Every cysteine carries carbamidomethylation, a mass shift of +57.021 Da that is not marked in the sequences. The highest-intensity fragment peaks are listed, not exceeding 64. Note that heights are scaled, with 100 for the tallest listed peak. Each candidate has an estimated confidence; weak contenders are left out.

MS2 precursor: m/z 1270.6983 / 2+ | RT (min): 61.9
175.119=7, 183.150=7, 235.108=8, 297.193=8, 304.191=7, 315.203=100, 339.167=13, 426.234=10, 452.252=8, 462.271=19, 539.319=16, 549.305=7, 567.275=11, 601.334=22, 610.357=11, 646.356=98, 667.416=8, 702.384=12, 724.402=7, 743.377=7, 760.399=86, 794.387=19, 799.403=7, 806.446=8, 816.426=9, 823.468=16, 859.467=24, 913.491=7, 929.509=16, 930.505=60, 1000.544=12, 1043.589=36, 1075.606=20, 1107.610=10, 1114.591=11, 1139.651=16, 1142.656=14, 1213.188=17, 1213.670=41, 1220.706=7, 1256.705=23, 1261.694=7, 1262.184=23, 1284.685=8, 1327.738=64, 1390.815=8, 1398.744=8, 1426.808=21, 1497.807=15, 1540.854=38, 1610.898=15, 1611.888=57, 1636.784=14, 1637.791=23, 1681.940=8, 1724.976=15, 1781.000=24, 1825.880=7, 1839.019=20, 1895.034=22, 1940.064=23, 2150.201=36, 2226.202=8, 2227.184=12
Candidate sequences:
  DFKPITNLANVANVIAVNPSFPAK 0.99
Modified residues: none | Calculated mass: 2539.3799 Da | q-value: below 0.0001 | Protein match: Probable extra-cytoplasmic solute receptor (H16_A0592, Q0KE31) | Neutral mass: 2539.382 Da | Stretches of unproven order: P4-I5, P22-K24
Identified fragments: y3 = 315.203, y4 = 462.271, y5 = 549.305, y6 = 646.356, y7 = 760.399, y8 = 859.467, y9 = 930.505, y10 = 1043.589, y11 = 1142.656, y12 = 1256.705, y13 = 1327.738, y14 = 1426.808, y15 = 1540.854, y16 = 1611.888, y16^2 = 806.446, y17 = 1724.976, y18 = 1839.019, y19 = 1940.064, y21 = 2150.201, y21^2 = 1075.606, y22^2 = 1139.651, y23^2 = 1213.188, b5 = 601.334, b6 = 702.384, b7 = 816.426, b8 = 929.509, b9 = 1000.544, b10 = 1114.591, b11 = 1213.670, b12 = 1284.685, b13 = 1398.744, b14 = 1497.807, b15 = 1610.898, b16 = 1681.940, b17 = 1781.000, b18 = 1895.034, b21 = 2226.202, y3-H2O = 297.193, y7-NH3 = 743.377, b7-NH3 = 799.403, a2 = 235.108, precursor-H2O^2 = 1261.694, precursor-NH3^2 = 1262.184, internal-PITN = 426.234, internal-PITNL = 539.319, internal-PITNLA = 610.357

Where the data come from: The sample originates from Cupriavidus necator H16. Conditions of this sample: strain: H16 (DSM 428); genome: GCA_000009285.2; material: whole cells; setting: chemostat steady state; medium: minimal medium, ammonium limitation (fructose carbon source); dilution rate: 0.25 per hour. Digested with trypsin. MS/MS on Q Exactive HF, fragmentation by HCD.